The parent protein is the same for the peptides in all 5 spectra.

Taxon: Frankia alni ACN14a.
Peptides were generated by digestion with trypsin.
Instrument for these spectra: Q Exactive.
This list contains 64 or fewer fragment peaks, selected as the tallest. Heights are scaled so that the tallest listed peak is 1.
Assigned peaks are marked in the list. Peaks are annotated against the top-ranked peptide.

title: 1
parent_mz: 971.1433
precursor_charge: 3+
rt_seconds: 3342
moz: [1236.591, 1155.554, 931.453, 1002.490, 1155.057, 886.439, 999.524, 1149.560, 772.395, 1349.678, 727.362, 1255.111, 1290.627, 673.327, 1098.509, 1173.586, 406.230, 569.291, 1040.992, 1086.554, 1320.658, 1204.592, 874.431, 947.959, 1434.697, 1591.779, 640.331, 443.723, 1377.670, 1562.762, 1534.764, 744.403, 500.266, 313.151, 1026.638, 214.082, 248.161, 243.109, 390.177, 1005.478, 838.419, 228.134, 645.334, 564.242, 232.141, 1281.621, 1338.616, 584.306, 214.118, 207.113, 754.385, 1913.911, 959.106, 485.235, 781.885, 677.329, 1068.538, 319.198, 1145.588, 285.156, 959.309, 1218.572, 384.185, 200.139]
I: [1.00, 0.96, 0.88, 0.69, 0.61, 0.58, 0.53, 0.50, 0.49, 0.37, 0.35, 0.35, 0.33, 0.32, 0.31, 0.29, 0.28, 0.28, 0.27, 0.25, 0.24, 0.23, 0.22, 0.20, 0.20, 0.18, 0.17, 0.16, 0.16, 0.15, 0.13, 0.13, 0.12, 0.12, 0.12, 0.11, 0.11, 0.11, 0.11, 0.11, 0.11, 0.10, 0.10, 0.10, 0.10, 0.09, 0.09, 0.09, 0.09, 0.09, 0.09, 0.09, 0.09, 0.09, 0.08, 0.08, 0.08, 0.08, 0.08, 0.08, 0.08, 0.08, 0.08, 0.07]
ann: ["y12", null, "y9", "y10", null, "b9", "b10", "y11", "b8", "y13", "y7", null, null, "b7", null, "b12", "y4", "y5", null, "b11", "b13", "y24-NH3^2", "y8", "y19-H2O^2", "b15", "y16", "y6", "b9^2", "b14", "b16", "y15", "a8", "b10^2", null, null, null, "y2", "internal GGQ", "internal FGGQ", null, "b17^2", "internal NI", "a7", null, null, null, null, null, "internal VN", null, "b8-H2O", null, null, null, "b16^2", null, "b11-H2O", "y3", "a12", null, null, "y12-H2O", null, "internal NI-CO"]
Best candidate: ERGSGSVVNISSFGGQLSFAGFSAYSATK (99%)

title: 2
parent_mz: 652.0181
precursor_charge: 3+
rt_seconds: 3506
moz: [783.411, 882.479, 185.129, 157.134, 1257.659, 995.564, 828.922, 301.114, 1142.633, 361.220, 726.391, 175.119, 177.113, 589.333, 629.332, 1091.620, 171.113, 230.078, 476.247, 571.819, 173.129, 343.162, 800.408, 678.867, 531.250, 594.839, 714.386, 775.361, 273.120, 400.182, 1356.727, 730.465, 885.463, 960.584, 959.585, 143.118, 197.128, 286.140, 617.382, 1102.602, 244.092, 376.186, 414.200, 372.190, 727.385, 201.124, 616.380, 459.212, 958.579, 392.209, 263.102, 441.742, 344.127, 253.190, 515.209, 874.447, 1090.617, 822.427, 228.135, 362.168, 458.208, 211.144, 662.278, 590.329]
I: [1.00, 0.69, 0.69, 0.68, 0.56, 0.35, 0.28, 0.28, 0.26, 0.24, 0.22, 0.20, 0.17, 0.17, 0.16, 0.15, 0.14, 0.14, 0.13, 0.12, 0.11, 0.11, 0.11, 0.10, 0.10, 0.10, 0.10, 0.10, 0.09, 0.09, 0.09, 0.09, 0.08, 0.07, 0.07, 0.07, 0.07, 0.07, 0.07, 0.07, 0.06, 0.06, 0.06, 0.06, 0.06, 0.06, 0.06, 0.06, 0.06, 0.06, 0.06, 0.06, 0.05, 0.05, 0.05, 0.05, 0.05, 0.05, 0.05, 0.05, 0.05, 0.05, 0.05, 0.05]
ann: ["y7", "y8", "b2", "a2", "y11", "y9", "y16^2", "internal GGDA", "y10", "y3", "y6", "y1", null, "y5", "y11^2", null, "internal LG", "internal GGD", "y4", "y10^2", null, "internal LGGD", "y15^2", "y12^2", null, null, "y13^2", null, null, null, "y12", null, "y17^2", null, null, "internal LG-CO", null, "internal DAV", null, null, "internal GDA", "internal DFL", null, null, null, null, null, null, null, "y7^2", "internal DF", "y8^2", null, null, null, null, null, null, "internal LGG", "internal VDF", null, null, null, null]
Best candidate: LALGGDAVDFLVGHLDSVR (99%)

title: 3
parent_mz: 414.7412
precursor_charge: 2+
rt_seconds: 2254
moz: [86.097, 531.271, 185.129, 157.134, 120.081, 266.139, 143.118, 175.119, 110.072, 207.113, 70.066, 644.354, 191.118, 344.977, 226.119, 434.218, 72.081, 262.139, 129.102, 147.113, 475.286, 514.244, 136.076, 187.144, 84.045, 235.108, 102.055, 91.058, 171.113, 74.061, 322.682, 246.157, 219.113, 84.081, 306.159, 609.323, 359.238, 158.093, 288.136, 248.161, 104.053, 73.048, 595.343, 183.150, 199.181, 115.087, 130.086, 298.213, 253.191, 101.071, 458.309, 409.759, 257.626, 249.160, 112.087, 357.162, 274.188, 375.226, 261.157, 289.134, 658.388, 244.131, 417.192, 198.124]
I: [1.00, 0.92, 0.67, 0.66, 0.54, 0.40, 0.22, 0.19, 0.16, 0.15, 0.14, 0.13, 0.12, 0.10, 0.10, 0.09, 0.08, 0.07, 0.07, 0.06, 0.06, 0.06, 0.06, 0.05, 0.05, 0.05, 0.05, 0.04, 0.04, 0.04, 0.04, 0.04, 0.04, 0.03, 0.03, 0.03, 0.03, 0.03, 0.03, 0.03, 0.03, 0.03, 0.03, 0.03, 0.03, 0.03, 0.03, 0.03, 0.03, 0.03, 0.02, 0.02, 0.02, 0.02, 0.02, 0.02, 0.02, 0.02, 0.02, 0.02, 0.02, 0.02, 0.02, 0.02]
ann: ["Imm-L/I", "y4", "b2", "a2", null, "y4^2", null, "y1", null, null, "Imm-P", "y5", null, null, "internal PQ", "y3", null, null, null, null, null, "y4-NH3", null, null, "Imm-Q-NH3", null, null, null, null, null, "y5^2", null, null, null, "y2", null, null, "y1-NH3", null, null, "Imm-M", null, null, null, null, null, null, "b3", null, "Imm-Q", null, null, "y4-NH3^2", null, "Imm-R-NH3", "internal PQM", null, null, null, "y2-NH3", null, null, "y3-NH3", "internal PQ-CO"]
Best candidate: ALLPQMR (99%)

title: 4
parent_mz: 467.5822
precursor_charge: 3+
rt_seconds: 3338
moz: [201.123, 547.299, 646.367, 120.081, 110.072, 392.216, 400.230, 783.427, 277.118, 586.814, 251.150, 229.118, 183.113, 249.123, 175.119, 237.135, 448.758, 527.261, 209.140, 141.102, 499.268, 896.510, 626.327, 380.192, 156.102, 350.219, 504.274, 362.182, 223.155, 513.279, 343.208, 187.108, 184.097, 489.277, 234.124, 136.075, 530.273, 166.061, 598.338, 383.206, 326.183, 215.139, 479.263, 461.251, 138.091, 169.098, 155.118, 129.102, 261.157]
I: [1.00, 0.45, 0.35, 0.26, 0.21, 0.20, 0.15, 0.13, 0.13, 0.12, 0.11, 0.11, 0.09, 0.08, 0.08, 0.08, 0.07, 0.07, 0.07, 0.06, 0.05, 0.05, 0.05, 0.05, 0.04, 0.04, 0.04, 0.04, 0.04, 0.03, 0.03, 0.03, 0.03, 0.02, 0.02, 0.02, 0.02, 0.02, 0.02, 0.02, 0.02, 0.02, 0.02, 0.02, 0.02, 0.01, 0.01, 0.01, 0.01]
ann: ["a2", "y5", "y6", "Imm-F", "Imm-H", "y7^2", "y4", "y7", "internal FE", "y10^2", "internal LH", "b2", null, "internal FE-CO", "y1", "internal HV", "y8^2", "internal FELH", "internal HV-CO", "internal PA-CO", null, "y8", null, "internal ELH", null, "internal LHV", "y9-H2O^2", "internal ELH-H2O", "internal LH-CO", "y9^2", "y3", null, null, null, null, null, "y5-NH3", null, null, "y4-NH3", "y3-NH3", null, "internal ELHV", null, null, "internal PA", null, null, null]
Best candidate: DLFELHVFGPAR (99%)

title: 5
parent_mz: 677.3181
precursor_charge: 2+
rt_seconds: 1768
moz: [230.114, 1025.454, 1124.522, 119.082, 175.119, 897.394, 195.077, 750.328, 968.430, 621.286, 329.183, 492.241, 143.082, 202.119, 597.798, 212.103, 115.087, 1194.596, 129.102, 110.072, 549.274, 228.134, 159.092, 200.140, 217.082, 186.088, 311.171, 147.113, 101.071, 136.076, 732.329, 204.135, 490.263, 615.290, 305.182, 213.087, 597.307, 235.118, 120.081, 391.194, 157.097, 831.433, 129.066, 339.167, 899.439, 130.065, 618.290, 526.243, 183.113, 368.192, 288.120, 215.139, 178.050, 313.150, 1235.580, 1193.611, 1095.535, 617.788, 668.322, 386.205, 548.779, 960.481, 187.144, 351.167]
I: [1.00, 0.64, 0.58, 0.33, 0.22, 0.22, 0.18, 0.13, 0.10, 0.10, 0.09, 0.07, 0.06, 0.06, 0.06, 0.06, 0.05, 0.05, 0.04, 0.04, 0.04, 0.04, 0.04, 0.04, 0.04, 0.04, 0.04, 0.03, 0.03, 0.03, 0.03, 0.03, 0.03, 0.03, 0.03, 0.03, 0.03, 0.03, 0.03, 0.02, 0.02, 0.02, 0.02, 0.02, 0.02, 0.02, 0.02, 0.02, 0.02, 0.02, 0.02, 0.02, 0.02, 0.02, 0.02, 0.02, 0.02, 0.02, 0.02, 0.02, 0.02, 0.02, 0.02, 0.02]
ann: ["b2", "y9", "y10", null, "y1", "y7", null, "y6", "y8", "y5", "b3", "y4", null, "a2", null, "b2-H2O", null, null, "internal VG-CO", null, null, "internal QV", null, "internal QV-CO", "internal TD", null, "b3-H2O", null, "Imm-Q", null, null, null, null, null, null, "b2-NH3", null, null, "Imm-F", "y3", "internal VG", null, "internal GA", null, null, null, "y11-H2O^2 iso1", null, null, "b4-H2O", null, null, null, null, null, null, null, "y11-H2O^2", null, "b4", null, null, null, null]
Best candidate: TQVGAFEETTDR (99%)

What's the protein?
3-ketoacyl-acyl carrier protein oxidoreductase (Partial match) (FRAAL3642, Q0RJM7).

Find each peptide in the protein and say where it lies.
TQVGAFEETTDR (213-224), DLFELHVFGPAR (228-239), ALLPQMR (243-249), ERGSGSVVNISSFGGQLSFAGFSAYSATK (250-278), LALGGDAVDFLVGHLDSVR (368-386).

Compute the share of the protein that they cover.
Coverage = 79/404 residues = 20%.